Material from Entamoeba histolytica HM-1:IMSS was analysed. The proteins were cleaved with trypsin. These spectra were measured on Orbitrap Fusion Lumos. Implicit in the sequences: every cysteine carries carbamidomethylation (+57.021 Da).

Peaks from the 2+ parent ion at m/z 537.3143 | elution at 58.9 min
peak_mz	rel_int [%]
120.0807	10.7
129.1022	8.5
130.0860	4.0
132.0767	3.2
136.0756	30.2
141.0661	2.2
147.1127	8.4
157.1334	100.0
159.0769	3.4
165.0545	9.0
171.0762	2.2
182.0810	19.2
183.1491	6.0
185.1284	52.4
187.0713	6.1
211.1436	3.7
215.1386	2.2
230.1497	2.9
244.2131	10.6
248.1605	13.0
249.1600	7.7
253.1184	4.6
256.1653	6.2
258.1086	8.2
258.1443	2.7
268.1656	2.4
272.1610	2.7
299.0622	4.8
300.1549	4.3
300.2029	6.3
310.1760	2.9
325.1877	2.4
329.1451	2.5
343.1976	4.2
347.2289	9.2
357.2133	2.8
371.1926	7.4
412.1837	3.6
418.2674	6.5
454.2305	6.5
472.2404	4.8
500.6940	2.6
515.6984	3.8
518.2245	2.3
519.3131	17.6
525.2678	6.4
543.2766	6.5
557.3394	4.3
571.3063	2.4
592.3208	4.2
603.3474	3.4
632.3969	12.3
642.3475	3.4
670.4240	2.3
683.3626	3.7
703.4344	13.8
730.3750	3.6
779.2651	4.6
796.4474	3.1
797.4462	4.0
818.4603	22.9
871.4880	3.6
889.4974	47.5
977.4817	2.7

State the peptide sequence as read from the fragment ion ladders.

The precursor ion at m/z 537.3143 carries charge 2+, so its neutral mass is 1072.614 Da.

y fragments, read from the C-terminus, starting with one water and one proton (19.018):
y1 147.1127: +128.0949 = K
y2 248.1605: +101.0478 = T
y3 347.2289: +99.0684 = V
y4 418.2674: +71.0385 = A
y5 519.3131: +101.0457 = T
y6 632.3969: +113.0838 = L/I
y7 703.4344: +71.0375 = A
y8 818.4603: +115.0259 = D
y9 889.4974: +71.0371 = A
MH+ exceeds the last y ion by 184.12, corresponding to possibly A + L/I (order not shown)

From the N-terminus, the b series, with one proton (1.007) as its origin:
b2 185.1284: +184.1211 = possibly A + L/I (order not shown)
b3 256.1653: +71.0369 = A
b4 371.1926: +115.0273 = D

Combined: <gap 184.1211>ADALTAVTK. These steps give only the mass of each gap. L stands for leucine or isoleucine, which have the same mass.

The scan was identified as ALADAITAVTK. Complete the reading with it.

AL weighs 184.121, for the gap of 184.1211.
The peptide's calculated mass is 1072.613 Da.

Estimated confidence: high, 99%
Fragment ions:
mz,ion
129.1022,y1-H2O
130.0860,y1-NH3
147.1127,y1
157.1334,a2
159.0769,int AD-CO
185.1284,b2
187.0713,int AD
215.1386,int IT
230.1497,y2-H2O
248.1605,y2
256.1653,b3
258.1086,int ADA
272.1610,int TAV
300.1549,int LAD
343.1976,a4
347.2289,y3
357.2133,int AITA
371.1926,b4
418.2674,y4
519.3131,y5
632.3969,y6
703.4344,y7
818.4603,y8
871.4880,y9-H2O
889.4974,y9